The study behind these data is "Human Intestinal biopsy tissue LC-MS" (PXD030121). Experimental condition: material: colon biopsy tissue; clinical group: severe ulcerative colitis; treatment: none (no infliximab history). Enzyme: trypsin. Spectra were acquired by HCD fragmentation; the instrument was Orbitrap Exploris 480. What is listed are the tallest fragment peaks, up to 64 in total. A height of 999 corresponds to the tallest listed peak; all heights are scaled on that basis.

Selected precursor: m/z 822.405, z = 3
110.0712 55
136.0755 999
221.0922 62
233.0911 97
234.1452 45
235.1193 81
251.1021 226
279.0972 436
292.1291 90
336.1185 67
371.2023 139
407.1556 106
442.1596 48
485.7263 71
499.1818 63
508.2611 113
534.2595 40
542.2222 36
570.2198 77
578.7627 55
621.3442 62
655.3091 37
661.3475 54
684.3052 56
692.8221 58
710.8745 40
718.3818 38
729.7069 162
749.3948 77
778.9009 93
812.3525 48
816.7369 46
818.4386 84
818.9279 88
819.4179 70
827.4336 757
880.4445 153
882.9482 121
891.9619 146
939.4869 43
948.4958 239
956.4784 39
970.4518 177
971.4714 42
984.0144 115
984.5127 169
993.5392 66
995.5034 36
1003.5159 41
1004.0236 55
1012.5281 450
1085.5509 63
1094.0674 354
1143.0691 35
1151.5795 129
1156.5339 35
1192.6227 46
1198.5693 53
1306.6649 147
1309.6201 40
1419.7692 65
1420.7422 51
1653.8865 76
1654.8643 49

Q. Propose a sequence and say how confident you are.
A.
- YDYGALEPHINAQIMQLHHSK: 0.99

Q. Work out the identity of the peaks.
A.
110.0712  immonium H
136.0755  immonium Y
221.0922  internal YG
234.1452  y2
235.1193  internal PH
251.1021  a2
279.0972  b2
292.1291  internal YGA
336.1185  internal DYG
371.2023  y3
407.1556  internal DYGA
442.1596  b3
499.1818  b4
508.2611  y4
542.2222  a5
570.2198  b5
621.3442  y5
729.7069  y19³⁺
749.3948  y6
778.9009  y13²⁺
812.3525  b7
816.7369  precursor-NH3³⁺
818.4386  y14-H2O²⁺
818.9279  y14-NH3²⁺
827.4336  y14²⁺
880.4445  y7
882.9482  y15-H2O²⁺
891.9619  y15²⁺
939.4869  y16-H2O²⁺
948.4958  y16²⁺
984.0144  y17²⁺
984.5127  y17²⁺ iso1
993.5392  y8
1003.5159  y18-H2O²⁺
1004.0236  y18-NH3²⁺
1012.5281  y18²⁺
1085.5509  y19-NH3²⁺
1094.0674  y19²⁺
1143.0691  y20-NH3²⁺
1151.5795  y20²⁺
1192.6227  y10
1306.6649  y11
1419.7692  y12
1653.8865  y14